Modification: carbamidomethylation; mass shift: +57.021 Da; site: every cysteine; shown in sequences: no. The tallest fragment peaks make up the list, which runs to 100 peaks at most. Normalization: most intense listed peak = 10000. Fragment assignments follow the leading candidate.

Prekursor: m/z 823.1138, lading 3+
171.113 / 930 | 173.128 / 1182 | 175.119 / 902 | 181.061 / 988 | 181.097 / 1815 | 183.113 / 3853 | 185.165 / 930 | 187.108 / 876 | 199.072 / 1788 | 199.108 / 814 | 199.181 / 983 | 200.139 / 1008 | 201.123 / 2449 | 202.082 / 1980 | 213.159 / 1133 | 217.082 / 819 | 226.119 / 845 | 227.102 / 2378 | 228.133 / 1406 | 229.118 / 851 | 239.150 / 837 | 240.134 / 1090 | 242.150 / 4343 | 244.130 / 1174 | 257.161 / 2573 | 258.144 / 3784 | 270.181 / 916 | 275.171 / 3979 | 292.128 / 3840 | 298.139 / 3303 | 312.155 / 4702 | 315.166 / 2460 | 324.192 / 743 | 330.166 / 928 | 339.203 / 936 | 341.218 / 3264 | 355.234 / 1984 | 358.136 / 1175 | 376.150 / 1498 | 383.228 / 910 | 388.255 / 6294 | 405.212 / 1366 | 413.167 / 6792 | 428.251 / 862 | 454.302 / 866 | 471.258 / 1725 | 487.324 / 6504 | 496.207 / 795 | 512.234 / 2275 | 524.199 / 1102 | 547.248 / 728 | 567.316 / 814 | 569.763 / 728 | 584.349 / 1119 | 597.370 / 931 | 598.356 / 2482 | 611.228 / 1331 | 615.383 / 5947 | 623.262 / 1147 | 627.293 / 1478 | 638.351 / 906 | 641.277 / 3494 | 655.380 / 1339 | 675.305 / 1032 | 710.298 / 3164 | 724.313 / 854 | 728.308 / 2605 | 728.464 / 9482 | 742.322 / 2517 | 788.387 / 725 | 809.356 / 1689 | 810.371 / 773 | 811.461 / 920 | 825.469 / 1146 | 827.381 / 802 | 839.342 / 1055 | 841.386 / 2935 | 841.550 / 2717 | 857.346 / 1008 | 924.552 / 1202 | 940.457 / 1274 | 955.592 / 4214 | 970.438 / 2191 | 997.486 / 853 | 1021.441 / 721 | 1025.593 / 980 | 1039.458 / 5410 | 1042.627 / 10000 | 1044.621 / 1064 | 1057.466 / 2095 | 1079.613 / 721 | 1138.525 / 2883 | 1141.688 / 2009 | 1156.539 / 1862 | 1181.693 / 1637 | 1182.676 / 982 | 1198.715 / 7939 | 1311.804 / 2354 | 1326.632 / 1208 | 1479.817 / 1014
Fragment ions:
int LG	171.113
a2	173.128
b2-H2O	183.113
int VL-CO	185.165
int SV	187.108
int SE-H2O	199.072
int EP-CO	199.108
int NL-CO	200.139
b2	201.123
int SN	202.082
int VL	213.159
int SE	217.082
int GVS-H2O	226.119
int EP	227.102
int NL	228.133
int VE	229.118
int LQ	242.150
int GVS	244.130
y2-H2O	257.161
y2-NH3	258.144
int VLG	270.181
y2	275.171
int PEA	298.139
b3-H2O	312.155
int SNL	315.166
b3	330.166
int NLL	341.218
int LLQ	355.234
y3	388.255
int PEAD	413.167
int SNLL	428.251
int LLQV	454.302
y4	487.324
int PEADV	512.234
y5-NH3	598.356
y5	615.383
b6	627.293
int PEADVE	641.277
b7-H2O	724.313
y6	728.464
b7	742.322
b8	841.386
y7	841.550
y8	955.592
b9	970.438
y9-NH3	1025.593
b10-H2O	1039.458
y9	1042.627
b10	1057.466
b11-H2O	1138.525
y10	1141.688
b11	1156.539
y11-NH3	1181.693
y11	1198.715
y12	1311.804
b13	1326.632
Potential peptides:
* ISEPEADVESVLGVSNLLQVLQK (prob. 99%)
Precursor mass error: -0.9 ppm | Matched intensity: 75% | Bond coverage: 18 of 22 | Protein match: E3 ubiquitin-protein ligase listerin (LTN1, O94822) | Observed mass: 2466.320 Da

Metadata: Sample from Homo sapiens. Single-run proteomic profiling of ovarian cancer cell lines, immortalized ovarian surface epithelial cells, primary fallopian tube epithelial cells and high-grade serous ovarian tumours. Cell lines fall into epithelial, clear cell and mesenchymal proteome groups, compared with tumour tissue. Sample details: material: cell line; strain: JHOS2. Digestion was done with trypsin. Fragmentation | HCD.